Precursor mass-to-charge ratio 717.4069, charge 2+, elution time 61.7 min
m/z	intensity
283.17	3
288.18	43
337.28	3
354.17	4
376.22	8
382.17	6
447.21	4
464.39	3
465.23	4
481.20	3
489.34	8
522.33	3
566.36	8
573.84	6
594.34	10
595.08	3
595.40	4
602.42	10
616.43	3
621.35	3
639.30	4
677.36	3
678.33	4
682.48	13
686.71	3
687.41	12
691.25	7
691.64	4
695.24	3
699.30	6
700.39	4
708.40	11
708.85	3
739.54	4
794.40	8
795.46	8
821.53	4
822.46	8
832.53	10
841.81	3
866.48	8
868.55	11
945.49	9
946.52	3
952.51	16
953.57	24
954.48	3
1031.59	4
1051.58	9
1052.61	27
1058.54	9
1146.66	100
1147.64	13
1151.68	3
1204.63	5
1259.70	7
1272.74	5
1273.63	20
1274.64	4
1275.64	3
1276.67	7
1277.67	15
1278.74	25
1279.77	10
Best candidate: [TMTpro]-AIIHEYDLR (prob. 0.99)
Calculated mass: 1432.7999 Da; Error: -0.5 ppm; Explained intensity: 44%; Backbone bonds with an ion: 8 of 8; Precursor neutral mass: 1432.799 Da; Residues the ladder does not order: none
Annotated peaks:
283.17	3	unassigned
288.18	43	y(2)
337.28	3	unassigned
354.17	4	unassigned
376.22	8	b(1)
382.17	6	unassigned
447.21	4	unassigned
464.39	3	unassigned
465.23	4	unassigned
481.20	3	unassigned
489.34	8	b(2)
522.33	3	unassigned
566.36	8	y(4)
573.84	6	unassigned
594.34	10	unassigned
595.08	3	unassigned
595.40	4	unassigned
602.42	10	b(3)
616.43	3	unassigned
621.35	3	unassigned
639.30	4	unassigned
677.36	3	y(5)-H2O
678.33	4	y(5)-NH3
682.48	13	unassigned
686.71	3	unassigned
687.41	12	unassigned
691.25	7	unassigned
691.64	4	unassigned
695.24	3	y(5)
699.30	6	unassigned
700.39	4	unassigned
708.40	11	precursor-H2O 2+
708.85	3	unassigned
739.54	4	b(4)
794.40	8	unassigned
795.46	8	unassigned
821.53	4	unassigned
822.46	8	unassigned
832.53	10	y(6)
841.81	3	unassigned
866.48	8	unassigned
868.55	11	b(5)
945.49	9	y(7)
946.52	3	y(7) isotope
952.51	16	unassigned
953.57	24	unassigned
954.48	3	unassigned
1031.59	4	b(6)
1051.58	9	unassigned
1052.61	27	unassigned
1058.54	9	y(8)
1146.66	100	b(7)
1147.64	13	b(7) isotope
1151.68	3	unassigned
1204.63	5	unassigned
1259.70	7	b(8)
1272.74	5	unassigned
1273.63	20	unassigned
1274.64	4	unassigned
1275.64	3	unassigned
1276.67	7	unassigned
1277.67	15	unassigned
1278.74	25	unassigned
1279.77	10	unassigned

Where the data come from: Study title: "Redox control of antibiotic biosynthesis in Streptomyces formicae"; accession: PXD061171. Sample from Streptomyces formicae. Sample details: material: whole-cell biomass; medium: SFM agar; time: 5 days growth. Digestion protease: trypsin. Mass spectrometer: Orbitrap Eclipse. Fragmentation method: CID. Fragments were measured at unit resolution, so match them within 0.5 m/z.